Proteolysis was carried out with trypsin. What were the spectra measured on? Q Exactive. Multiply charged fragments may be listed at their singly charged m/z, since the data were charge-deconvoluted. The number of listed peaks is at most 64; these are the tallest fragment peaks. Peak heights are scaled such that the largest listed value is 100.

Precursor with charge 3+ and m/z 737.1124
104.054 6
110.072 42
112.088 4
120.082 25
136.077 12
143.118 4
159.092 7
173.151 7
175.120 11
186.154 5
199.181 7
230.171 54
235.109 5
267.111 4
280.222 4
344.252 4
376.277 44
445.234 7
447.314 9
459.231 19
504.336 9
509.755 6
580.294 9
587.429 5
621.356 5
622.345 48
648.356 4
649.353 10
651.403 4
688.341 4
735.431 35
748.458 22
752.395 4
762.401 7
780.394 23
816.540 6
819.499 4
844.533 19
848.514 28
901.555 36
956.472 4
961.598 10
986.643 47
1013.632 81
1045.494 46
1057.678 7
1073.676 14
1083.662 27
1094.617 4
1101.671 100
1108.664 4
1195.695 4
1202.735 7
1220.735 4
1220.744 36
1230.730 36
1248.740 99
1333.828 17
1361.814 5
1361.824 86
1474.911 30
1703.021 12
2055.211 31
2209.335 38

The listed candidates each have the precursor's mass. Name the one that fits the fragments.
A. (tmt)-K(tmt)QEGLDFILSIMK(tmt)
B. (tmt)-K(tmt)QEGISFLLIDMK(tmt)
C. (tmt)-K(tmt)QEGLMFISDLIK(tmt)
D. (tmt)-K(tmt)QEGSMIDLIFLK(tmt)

Option: B; peptide: (tmt)-K(tmt)QEGISFLLIDMK(tmt). Compare the matched b and y ions: 6 for A, 15 for B, 5 for C and 4 for D.

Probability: 99%
What each peak is: 1101.671 is b6; 1248.740 is b7; 1361.824 is b8; 230.171 is cleaved tag; 622.345 is y3; 376.277 is y1; 2209.335 is p; 1230.730 is b7-H2O; 1220.744 is a7; 901.555 is b4; 735.431 is y4; 1474.911 is b9; 848.514 is y5; 1083.662 is b6-H2O; 120.082 is imm F; 844.533 is b3; 1333.828 is a8; 1073.676 is a6; 1703.021 is b11; 961.598 is y6; 816.540 is a3; 104.054 is imm M; 587.429 is b1; 235.109 is int SF; 1195.695 is y8; 1108.664 is y7